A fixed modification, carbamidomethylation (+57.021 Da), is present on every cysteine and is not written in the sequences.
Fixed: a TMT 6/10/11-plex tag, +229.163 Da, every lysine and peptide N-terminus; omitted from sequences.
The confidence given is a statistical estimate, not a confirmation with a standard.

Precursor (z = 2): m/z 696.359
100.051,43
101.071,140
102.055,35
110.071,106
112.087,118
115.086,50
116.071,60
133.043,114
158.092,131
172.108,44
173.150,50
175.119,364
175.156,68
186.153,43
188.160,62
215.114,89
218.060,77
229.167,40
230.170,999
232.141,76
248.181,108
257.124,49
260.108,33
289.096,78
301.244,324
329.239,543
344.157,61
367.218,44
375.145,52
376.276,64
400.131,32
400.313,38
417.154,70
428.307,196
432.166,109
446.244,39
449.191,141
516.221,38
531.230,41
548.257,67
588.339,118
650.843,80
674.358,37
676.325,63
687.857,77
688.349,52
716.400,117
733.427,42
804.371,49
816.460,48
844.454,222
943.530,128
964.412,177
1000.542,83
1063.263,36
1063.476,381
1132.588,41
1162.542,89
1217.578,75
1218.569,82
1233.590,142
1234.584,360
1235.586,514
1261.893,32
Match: VVCQQVGCGR
Confidence in the match: 99%
Source protein: Apoptosis inhibitor of macrophage (CD5L, W8VYQ1) | Residues: 166-175 | Protein's organism: Canis lupus | Order taken from the database: none
Annotation:
175.119	y1
232.141	y2
449.191	y4
548.257	y5
676.325	y6
804.371	y7
964.412	y8
1063.476	y9
329.239	b1
428.307	b2
588.339	b3
716.400	b4
844.454	b5
943.530	b6
1000.542	b7
1217.578	b9
158.092	y1-NH3
215.114	y2-NH3
375.145	y3-NH3
432.166	y4-NH3
531.230	y5-NH3
301.244	a1
400.313	a2
816.460	a5
218.060	int GC
257.124	int QQ
260.108	int VC
289.096	int CQ
417.154	int CQQ
516.221	int VCQQ
101.071	immonium Q
112.087	immonium R-NH3
133.043	immonium C(cam)
230.170	cleaved tag

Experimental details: The sample under study is from Canis lupus. Sample conditions: material: serum. Peptides were produced with trypsin as the protease. Data acquired on Q Exactive.